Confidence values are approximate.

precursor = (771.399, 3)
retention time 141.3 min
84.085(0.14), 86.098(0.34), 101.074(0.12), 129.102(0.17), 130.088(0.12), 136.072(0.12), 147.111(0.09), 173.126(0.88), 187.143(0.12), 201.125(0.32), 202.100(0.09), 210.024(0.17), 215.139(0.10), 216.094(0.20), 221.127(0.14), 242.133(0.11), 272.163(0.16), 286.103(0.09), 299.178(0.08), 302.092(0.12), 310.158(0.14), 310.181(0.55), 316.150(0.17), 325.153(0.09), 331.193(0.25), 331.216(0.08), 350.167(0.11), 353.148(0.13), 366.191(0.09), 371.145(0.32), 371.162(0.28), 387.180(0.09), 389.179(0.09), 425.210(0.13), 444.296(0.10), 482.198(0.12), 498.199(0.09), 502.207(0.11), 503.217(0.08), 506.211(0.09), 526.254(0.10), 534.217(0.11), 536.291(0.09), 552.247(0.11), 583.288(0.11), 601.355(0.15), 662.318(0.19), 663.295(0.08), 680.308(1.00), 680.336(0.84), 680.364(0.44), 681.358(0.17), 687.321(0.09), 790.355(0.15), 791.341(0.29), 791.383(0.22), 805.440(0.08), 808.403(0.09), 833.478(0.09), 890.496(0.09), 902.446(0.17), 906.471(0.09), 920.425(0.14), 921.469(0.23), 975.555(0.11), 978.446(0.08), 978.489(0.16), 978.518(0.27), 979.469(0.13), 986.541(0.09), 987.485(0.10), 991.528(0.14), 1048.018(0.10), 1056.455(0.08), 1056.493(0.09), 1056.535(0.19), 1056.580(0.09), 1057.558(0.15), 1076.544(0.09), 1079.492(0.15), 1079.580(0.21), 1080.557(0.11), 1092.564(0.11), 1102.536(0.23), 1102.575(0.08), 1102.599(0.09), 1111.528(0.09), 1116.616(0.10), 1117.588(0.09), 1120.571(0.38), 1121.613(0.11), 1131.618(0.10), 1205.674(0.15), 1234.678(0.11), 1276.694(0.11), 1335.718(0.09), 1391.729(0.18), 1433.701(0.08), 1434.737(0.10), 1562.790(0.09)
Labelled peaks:
y1 147.11
y2 310.18
y3 425.21
y4 526.25
y5 583.29
y6 680.34
y7 808.40
y8 921.47
y9 978.49
y10 1079.58
y19(2+) 1056.54
b2 201.13
b3 316.15
b4 387.18
b5 502.21
b10 1120.57
b13 1391.73
y1-H2O 129.10
y1-NH3 130.09
y6-H2O 662.32
y6-NH3 663.30
y7-H2O 790.36
y7-NH3 791.34
y12-NH3 1276.69
y19-NH3(2+) 1048.02
b10-H2O 1102.54
a2 173.13
a10 1092.56
ITG internal 272.16
GLQ internal 299.18
PGTD internal 371.16
PGTDY internal 534.22
Imm-L/I 86.10
Imm-Q 101.07
Candidate: TVDADLRTFTITGLQPGTDYK
ID confidence: 0.99
Share of listed intensity explained: 45%; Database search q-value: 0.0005; Order taken from the database: T1-V2, L6-T10

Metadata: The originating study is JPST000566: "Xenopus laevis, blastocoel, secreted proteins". Biological source: Xenopus laevis. The enzyme used for digestion was trypsin.